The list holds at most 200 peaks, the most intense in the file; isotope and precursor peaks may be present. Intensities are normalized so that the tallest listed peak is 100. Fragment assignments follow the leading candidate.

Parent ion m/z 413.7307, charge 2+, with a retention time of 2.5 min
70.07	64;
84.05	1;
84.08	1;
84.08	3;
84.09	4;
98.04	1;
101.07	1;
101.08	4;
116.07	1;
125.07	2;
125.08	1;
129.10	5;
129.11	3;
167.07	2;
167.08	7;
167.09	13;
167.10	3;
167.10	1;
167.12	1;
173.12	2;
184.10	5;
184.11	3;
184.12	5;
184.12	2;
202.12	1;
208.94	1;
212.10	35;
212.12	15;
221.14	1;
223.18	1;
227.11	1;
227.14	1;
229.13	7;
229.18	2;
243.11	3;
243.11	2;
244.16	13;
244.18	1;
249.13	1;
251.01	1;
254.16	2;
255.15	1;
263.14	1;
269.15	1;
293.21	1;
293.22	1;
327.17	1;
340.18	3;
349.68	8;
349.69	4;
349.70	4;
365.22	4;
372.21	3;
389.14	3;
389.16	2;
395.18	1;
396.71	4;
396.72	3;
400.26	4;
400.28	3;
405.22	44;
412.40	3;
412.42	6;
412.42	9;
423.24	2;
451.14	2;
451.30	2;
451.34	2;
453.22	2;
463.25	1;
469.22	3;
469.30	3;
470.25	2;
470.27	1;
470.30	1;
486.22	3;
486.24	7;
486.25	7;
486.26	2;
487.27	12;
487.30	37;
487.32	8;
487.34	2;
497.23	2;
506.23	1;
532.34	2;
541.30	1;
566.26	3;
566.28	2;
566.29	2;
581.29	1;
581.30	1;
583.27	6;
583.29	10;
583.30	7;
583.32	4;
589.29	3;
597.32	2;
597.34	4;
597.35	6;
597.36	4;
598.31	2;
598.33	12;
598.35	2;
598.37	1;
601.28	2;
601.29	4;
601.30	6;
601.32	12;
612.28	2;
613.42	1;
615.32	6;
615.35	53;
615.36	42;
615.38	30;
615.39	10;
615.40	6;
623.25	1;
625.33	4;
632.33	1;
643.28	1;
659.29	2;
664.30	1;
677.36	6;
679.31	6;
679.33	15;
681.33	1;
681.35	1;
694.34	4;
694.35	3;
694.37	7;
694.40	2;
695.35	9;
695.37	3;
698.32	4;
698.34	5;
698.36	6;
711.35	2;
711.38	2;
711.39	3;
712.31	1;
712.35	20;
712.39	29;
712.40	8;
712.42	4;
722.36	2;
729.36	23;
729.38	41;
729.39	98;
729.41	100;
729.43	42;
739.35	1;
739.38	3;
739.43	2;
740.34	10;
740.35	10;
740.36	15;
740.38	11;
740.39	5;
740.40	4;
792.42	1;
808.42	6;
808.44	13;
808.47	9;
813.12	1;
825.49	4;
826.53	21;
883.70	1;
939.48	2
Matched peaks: 244.16 -> y2, 400.26 -> y3, 487.30 -> y4, 615.36 -> y5, 729.39 -> y6, 212.10 -> b2, 583.29 -> b5, 129.10 -> y1-18, 227.14 -> y2-17, 470.27 -> y4-17, 597.35 -> y5-18, 598.33 -> y5-17, 711.39 -> y6-18, 712.39 -> y6-17, 566.26 -> b5-17, 184.11 -> a2, 405.22 -> precursor-17^2, 486.24 -> int(NQSR), 70.07 -> P immonium, 84.08 -> K-17 immonium, 101.07 -> Q immonium
Proposed peptides:
1. PNQSRPK	very strong, 98%
Mods: none
Calculated mass: 825.4457 Da
Error: +1.4 ppm
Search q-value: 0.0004
Order not fixed by the main ion series: P6-K7

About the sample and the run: Sample source (organism): Streptomyces globisporus. The proteins underwent trypsin digestion. Instrument | TripleTOF 5600.